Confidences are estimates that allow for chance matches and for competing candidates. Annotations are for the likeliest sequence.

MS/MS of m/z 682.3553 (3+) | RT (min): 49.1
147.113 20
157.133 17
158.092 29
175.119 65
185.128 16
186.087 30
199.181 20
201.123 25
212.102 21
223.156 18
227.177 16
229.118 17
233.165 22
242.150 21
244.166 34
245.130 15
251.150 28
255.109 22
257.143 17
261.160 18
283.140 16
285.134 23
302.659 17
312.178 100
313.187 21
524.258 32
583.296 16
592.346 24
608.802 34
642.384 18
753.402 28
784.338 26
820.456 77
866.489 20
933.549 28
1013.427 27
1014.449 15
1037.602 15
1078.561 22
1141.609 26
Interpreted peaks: y2 = 312.178 | b7 = 820.456 | y1 = 175.119 | y4 = 524.258 | y1-NH3 = 158.092 | b8 = 933.549 | b2 = 251.150 | y6 = 784.338 | internal VT = 201.123 | b5 = 592.346 | internal LI-CO = 199.181 | a2 = 223.156 | internal ID = 229.118 | internal LI = 227.177
Peptide: HLIDLLDLVTQMEPDHR
Match probability: 99%
Modified residues: none
Chemical formula: C89H145N25O28S
Monoisotopic mass: 2044.0412 Da
Error: +1.4 ppm
Explained intensity: 48%
Protein's organism: Echinococcus multilocularis

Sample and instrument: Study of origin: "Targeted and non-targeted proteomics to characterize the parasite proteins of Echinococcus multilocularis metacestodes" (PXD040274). Organism of origin: Echinococcus multilocularis. The study characterises the proteome of in vitro grown Echinococcus multilocularis metacestodes, comparing vesicle tissue, vesicle fluid and conditioned culture medium, plus vesicle fluid from infected mice, and uses targeted proteomics to follow uptake of HA-tagged antigen B subunits. Recorded for this sample: material: metacestode vesicle tissue; method: nanoLC C18, Q Exactive, data-dependent label-free. enzyme=trypsin. Fragmented using HCD.